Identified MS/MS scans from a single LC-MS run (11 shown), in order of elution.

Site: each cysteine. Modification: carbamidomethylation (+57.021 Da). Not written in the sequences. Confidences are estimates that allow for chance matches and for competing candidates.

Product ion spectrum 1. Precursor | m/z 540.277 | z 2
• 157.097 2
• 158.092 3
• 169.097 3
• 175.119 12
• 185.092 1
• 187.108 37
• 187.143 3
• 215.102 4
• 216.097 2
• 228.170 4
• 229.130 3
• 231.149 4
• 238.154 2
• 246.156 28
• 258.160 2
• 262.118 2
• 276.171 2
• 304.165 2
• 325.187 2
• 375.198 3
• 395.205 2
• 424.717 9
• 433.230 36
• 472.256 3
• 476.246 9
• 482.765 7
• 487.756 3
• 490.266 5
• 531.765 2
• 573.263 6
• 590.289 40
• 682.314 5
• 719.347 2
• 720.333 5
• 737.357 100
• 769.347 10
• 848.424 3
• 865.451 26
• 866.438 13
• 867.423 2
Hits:
  DVKFNTEAR [secure, 99%]
Marked peaks: 175.119 [y1], 246.156 [y2], 375.198 [y3], 476.246 [y4], 590.289 [y5], 737.357 [y6], 865.451 [y7], 433.230 [y7++], 482.765 [y8++], 215.102 [b2], 490.266 [b4], 158.092 [y1-NH3], 229.130 [y2-NH3], 573.263 [y5-NH3], 719.347 [y6-H2O], 720.333 [y6-NH3], 848.424 [y7-NH3], 424.717 [y7-NH3++], 325.187 [b3-H2O], 472.256 [b4-H2O], 187.108 [a2], 531.765 [precursor-NH3++], 216.097 [internal NT], 228.170 [internal VK], 262.118 [internal FN], 276.171 [internal KF]

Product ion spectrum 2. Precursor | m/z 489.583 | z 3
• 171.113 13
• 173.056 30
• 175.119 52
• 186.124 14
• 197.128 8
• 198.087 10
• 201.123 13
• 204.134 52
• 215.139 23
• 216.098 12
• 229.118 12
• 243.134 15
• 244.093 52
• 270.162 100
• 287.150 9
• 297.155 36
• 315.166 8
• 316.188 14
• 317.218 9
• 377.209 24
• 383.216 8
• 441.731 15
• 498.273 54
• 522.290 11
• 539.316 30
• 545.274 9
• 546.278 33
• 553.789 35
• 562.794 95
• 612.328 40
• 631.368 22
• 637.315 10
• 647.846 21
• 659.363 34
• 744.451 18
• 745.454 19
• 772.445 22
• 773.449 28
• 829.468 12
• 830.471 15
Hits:
  GDAVELEVDHARR [secure, 99%]
Marked peaks: 175.119 [y1], 539.316 [y4], 270.162 [y4++], 377.209 [y6++], 441.731 [y7++], 498.273 [y8++], 562.794 [y9++], 612.328 [y10++], 647.846 [y11++], 173.056 [b2], 244.093 [b3], 522.290 [y4-NH3], 637.315 [y5-NH3], 553.789 [y9-H2O++], 216.098 [a3], 171.113 [internal AV], 201.123 [internal VE-CO], 215.139 [internal EL-CO], 229.118 [internal VE], 243.134 [internal EL]
Likely interfering peptide: FRQNLLGK [z=2] - 204.134 [y2], 317.218 [y3], 546.278 [b4], 659.363 [b5], 772.445 [b6], 829.468 [b7]

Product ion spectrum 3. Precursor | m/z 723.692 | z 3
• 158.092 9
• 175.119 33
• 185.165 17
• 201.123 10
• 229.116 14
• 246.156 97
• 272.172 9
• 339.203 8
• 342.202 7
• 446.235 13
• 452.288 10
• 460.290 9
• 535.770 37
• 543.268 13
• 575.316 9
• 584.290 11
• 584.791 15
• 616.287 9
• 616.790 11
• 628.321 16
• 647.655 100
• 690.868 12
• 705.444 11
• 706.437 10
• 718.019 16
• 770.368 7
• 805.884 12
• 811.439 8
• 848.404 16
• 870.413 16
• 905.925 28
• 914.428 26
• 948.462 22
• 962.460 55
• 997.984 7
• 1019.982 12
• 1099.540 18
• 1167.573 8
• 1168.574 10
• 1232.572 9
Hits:
  LDIAEANRTDRPGQGEAEAR [probable, 90%]
Marked peaks: 175.119 [y1], 246.156 [y2], 446.235 [y4], 914.428 [y9], 535.770 [y10++], 647.655 [y18+++], 229.116 [b2], 342.202 [b3], 1099.540 [b10], 628.321 [b11++], 962.460 [b18++], 997.984 [b19++], 158.092 [y1-NH3], 770.368 [y14-NH3++], 805.884 [y15-NH3++], 870.413 [y16-NH3++], 905.925 [y17-NH3++], 1019.982 [y19-NH3++], 201.123 [a2], 718.019 [precursor-NH3+++]

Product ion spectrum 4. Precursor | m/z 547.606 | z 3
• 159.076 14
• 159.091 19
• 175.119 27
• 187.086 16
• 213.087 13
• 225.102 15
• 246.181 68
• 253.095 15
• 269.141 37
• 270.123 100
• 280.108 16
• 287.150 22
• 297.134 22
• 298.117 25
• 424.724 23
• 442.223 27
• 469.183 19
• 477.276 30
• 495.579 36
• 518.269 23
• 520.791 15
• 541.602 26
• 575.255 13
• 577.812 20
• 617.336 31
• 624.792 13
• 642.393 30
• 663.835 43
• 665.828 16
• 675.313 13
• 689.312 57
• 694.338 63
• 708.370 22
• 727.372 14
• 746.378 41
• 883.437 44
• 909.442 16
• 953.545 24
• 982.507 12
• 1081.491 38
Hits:
  QWGDNSPPREVEVK [probable, 90%]
Marked peaks: 246.181 [y2], 953.545 [y8], 477.276 [y8++], 520.791 [y9++], 577.812 [y10++], 663.835 [y12++], 297.134 [b2-H2O], 298.117 [b2-NH3], 469.183 [b4-H2O], 575.255 [b10-H2O++], 624.792 [b11-H2O++], 689.312 [b12-H2O++], 287.150 [a2], 541.602 [precursor-H2O+++], 708.370 [internal PPREVE], 159.091 [imm(W)]

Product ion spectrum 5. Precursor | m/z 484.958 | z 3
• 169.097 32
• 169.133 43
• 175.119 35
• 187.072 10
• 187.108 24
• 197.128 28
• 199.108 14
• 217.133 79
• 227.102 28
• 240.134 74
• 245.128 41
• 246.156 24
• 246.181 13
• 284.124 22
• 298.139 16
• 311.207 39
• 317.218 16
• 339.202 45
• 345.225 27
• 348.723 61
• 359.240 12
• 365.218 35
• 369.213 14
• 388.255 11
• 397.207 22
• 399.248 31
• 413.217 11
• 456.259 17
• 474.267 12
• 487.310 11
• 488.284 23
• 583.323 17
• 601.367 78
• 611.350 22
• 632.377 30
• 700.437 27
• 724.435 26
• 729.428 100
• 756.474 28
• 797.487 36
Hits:
  KKAPEGLPFPAAVK [probable, 90%]
Marked peaks: 246.181 [y2], 317.218 [y3], 388.255 [y4], 632.377 [y6], 729.428 [y7], 365.218 [y7++], 611.350 [b6], 724.435 [b7], 311.207 [b3-NH3], 240.134 [internal PAA], 284.124 [internal PEG], 298.139 [internal APE], 339.202 [internal PAAV], 397.207 [internal PEGL], 413.217 [internal PFPA], 583.323 [internal PFPAAV]

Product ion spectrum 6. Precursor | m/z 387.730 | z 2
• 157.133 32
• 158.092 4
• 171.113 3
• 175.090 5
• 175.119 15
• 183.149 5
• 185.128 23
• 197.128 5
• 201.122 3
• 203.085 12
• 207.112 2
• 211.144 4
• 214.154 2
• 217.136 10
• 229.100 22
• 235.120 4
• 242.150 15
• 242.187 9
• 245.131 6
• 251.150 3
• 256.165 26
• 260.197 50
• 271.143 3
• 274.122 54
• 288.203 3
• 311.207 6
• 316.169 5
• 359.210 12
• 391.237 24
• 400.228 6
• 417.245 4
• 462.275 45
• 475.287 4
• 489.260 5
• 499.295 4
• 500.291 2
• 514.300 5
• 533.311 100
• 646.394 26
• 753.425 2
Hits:
  GAIAAMLK [secure, 99%]
Marked peaks: 260.197 [y2], 391.237 [y3], 462.275 [y4], 533.311 [y5], 646.394 [y6], 242.150 [b3], 242.187 [y2-H2O], 214.154 [a3], 157.133 [internal AI-CO], 175.090 [internal AM-CO], 185.128 [internal AI], 203.085 [internal AM], 217.136 [internal ML-CO], 245.131 [internal ML], 256.165 [internal AIA], 274.122 [internal AAM], 316.169 [internal AML]

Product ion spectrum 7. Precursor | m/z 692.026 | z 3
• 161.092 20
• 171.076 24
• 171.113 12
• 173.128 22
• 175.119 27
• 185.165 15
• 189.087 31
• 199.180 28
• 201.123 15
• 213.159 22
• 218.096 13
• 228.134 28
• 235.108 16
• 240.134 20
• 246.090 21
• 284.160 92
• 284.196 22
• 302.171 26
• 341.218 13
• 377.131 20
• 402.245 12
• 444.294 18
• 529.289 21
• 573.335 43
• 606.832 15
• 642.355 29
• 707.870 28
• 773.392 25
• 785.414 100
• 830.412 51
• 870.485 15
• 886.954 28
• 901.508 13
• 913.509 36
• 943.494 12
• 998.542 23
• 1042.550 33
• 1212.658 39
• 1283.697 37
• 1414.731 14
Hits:
  STLINMMAGLEKPDEGVIR [secure, 99%]
Marked peaks: 175.119 [y1], 444.294 [y4], 573.335 [y5], 785.414 [y7], 913.509 [y8], 1042.550 [y9], 1212.658 [y11], 606.832 [y11++], 1283.697 [y12], 642.355 [y12++], 1414.731 [y13], 707.870 [y13++], 773.392 [y14++], 830.412 [y15++], 886.954 [y16++], 943.494 [y17++], 189.087 [b2], 302.171 [b3], 171.076 [b2-H2O], 284.160 [b3-H2O], 161.092 [a2], 171.113 [internal GL], 218.096 [internal NM-CO], 228.134 [internal IN], 246.090 [internal NM], 341.218 [internal LIN], 377.131 [internal NMM]
Likely interfering peptide: VLAVQEVLPAWR [z=2] - 213.159 [b2], 284.196 [b3], 529.289 [y4], 870.485 [y7], 998.542 [y8]

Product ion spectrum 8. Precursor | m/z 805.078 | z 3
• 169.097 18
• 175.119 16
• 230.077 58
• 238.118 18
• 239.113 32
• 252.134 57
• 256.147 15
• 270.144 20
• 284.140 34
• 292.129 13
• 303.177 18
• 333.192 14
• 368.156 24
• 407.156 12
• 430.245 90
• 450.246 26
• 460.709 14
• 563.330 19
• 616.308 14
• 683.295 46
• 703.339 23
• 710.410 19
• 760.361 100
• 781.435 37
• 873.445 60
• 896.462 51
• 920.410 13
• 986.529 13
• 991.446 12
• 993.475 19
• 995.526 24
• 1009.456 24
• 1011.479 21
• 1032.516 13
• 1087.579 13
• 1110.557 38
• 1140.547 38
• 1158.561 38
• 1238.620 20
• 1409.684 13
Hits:
  DNVPFHTLSFPATLIGSGEPWK [secure, 99%]
Marked peaks: 333.192 [y2], 430.245 [y3], 616.308 [y5], 703.339 [y6], 760.361 [y7], 873.445 [y8], 986.529 [y9], 1087.579 [y10], 230.077 [b2], 1011.479 [b9], 1158.561 [b10], 993.475 [b9-H2O], 1140.547 [b10-H2O], 1409.684 [b13-H2O], 169.097 [internal PA], 252.134 [internal PAT-H2O], 270.144 [internal PAT], 284.140 [internal PW]
Likely interfering peptide: THELSDPGTAYQDVDAFLFGAR [z=3] - 175.119 [y1], 239.113 [b2], 303.177 [y3], 368.156 [b3], 450.246 [y4], 563.330 [y5], 683.295 [b6], 781.435 [y7], 896.462 [y8], 995.526 [y9], 1009.456 [b10], 1110.557 [y10], 1238.620 [y11]

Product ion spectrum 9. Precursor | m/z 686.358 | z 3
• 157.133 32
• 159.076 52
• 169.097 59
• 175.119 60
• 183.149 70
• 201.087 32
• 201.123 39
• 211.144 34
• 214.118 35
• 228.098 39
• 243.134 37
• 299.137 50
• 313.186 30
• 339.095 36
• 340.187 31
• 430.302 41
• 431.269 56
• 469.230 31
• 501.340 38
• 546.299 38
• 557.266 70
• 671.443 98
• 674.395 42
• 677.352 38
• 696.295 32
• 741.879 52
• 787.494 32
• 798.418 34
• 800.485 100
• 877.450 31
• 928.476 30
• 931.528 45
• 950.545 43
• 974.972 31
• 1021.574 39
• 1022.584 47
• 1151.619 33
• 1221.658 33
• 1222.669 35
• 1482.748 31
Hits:
  VNTNQPIEETMEGLAALVK [probable, 90%]
Marked peaks: 430.302 [y4], 501.340 [y5], 671.443 [y7], 800.485 [y8], 931.528 [y9], 214.118 [b2], 557.266 [b5], 313.186 [internal GLAA], 340.187 [internal PIE], 469.230 [internal PIEE]

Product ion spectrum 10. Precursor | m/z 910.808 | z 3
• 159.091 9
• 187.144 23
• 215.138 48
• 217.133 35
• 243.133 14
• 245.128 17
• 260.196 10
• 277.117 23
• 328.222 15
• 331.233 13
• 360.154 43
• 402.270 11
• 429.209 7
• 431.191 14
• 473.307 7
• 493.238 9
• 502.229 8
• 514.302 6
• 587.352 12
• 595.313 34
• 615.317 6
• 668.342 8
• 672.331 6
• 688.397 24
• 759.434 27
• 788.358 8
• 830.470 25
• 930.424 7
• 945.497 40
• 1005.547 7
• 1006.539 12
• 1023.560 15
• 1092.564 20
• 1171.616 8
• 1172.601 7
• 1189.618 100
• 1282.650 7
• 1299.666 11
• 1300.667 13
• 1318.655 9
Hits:
  TLIWNGPLGAFELEPFDAATNAAALK [secure, 99%]
Marked peaks: 260.196 [y2], 331.233 [y3], 402.270 [y4], 473.307 [y5], 587.352 [y6], 688.397 [y7], 759.434 [y8], 830.470 [y9], 945.497 [y10], 1092.564 [y11], 1189.618 [y12], 595.313 [y12++], 1318.655 [y13], 215.138 [b2], 328.222 [b3], 514.302 [b4], 1023.560 [b10], 1299.666 [b12], 1171.616 [y12-H2O], 1172.601 [y12-NH3], 668.342 [b6-NH3], 1005.547 [b10-H2O], 1006.539 [b10-NH3], 1282.650 [b12-NH3], 187.144 [a2], 217.133 [internal PF-CO], 243.133 [internal EL], 245.128 [internal PF], 277.117 [internal FE], 360.154 [internal PFD], 431.191 [internal PFDA], 502.229 [internal PFDAA], 615.317 [internal PLGAFE], 159.091 [imm(W)], 1300.667 [b12 isotope]

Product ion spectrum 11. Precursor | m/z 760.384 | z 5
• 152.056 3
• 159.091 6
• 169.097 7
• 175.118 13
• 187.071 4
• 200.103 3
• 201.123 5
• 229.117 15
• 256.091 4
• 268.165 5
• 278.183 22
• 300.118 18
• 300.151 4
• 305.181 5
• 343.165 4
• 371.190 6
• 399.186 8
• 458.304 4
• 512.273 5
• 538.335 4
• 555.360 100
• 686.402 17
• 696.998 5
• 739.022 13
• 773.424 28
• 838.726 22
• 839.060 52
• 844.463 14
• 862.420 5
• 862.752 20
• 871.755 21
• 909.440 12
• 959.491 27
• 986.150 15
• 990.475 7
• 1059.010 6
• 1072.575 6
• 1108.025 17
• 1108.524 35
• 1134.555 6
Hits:
  ADRPAMYMVDSDKGITNLHVPSDVIIDASMPAVIR [probable, 90%]
Marked peaks: 175.118 [y1], 458.304 [y4], 555.360 [y5], 278.183 [y5++], 686.402 [y6], 773.424 [y7], 844.463 [y8], 959.491 [y9], 1072.575 [y10], 187.071 [b2], 343.165 [b3], 1108.025 [b20++], 739.022 [b20+++], 838.726 [b23+++], 871.755 [b24+++], 909.440 [b25+++], 538.335 [y5-NH3], 169.097 [internal PA], 201.123 [internal ID-CO], 229.117 [internal ID], 268.165 [internal PAV], 300.118 [internal PSD], 300.151 [internal IDA], 399.186 [internal VPSD], 839.060 [b23+++ isotope], 1108.524 [b20++ isotope]

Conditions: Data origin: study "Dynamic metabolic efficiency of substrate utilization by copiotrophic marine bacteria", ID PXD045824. The study covers Alteromonas macleodii and Ruegeria pomeroyi DSS-3. Two copiotrophic marine bacteria, Ruegeria pomeroyi DSS-3 and Alteromonas macleodii MIT1002, were grown in batch culture on glucose, acetate, or both at equal carbon equivalents. Growth, uptake, respiration and gene and protein expression were followed through the growth cycle to understand determinants of bacterial growth and carbon use efficiency. Proteomes of biological triplicates were measured by label-free LC-MS/MS. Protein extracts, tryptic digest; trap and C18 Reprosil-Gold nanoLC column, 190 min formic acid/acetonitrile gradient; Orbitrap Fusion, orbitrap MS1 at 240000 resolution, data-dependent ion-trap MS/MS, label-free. Experimental condition: strain: DSS-3; material: cells; medium: glucose + acetate. Digest: trypsin. The spectra were recorded on Orbitrap Fusion.